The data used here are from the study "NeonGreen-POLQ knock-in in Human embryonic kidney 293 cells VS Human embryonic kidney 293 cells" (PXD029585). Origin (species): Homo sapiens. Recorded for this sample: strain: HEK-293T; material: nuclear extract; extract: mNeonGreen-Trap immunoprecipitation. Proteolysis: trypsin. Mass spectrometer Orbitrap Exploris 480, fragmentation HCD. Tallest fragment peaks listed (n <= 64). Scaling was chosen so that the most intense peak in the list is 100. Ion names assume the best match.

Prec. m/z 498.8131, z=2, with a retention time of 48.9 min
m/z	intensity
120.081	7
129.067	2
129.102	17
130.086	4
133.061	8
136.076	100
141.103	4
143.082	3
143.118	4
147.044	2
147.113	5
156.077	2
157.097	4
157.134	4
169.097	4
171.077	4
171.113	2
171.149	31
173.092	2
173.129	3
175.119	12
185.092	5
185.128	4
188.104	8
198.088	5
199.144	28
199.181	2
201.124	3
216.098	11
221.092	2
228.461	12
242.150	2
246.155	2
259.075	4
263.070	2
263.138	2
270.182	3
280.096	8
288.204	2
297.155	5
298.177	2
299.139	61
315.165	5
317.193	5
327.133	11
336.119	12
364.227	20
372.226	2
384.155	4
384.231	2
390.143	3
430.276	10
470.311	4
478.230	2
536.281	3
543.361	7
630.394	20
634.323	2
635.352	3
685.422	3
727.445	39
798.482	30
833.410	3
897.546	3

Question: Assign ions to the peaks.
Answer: 175.12 -> y1 +R, 246.16 -> y2 +A, 317.19 -> y3 +A, 430.28 -> y4 +I, 543.36 -> y5 +I, 630.39 -> y6 +S, 727.45 -> y7 +P, 364.23 -> y7^2, 798.48 -> y8 +A, 897.55 -> y9 +V, 199.14 -> b2 +VV, 270.18 -> b3 +A, 171.15 -> a2, 298.18 -> int(PSI)

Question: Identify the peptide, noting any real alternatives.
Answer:
1. VVAPSIIAAR (confidence 99%)

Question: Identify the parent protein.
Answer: Nuclear envelope phosphatase-regulatory subunit 1 (CNEP1R1, Q8N9A8), residues 89 to 98.

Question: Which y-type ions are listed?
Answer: y1, y2, y3, y4, y5, y6, y7, y8 and y9.

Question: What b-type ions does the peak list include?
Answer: b2 and b3.